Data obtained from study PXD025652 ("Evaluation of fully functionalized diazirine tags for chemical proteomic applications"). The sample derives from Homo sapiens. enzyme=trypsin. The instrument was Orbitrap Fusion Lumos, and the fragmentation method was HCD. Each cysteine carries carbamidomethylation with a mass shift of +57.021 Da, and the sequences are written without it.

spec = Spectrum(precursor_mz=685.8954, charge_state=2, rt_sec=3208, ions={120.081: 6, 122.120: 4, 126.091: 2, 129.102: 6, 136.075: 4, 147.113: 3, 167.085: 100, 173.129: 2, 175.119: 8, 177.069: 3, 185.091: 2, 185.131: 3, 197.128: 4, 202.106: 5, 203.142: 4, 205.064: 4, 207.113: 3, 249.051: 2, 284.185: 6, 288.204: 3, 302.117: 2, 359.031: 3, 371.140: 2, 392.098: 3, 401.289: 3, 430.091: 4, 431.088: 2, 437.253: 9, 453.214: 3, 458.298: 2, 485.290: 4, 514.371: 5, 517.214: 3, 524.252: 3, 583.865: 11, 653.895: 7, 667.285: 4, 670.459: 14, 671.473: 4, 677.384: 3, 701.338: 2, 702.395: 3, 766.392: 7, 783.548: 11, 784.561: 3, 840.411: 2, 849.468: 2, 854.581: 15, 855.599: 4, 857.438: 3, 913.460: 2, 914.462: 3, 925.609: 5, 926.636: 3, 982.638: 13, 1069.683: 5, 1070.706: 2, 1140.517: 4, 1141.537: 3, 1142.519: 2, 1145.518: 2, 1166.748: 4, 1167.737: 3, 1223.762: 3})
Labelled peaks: 175.119 y1 +R; 288.204 y2 +L; 401.289 y3 +I; 514.371 y4 +L; 670.459 y6 +GV; 783.548 y7 +L; 854.581 y8 +A; 925.609 y9 +A; 982.638 y10 +G; 1069.683 y11 +S; 1166.748 y12 +P; 583.865 y12^2; 1223.762 y13 +G; 205.064 b2 +M(+15.99)G; 302.117 b3 +P; 517.214 b6 +SGA; 701.338 b8 +AL; 371.140 b4-H2O; 177.069 a2; 653.895 precursor-CH4SO^2; 677.384 precursor-NH3^2
Shortlist:
#1 M(+15.99)GPSGAALGVLILR [99%]
PTMs: oxidation on M1
Elemental formula: C60H107N17O17S
Bond coverage: 12 of 13
Protein match: Serine/threonine-protein kinase 11-interacting protein (STK11IP, Q8N1F8)
Protein's organism: Homo sapiens
Observed mass: 1369.776 Da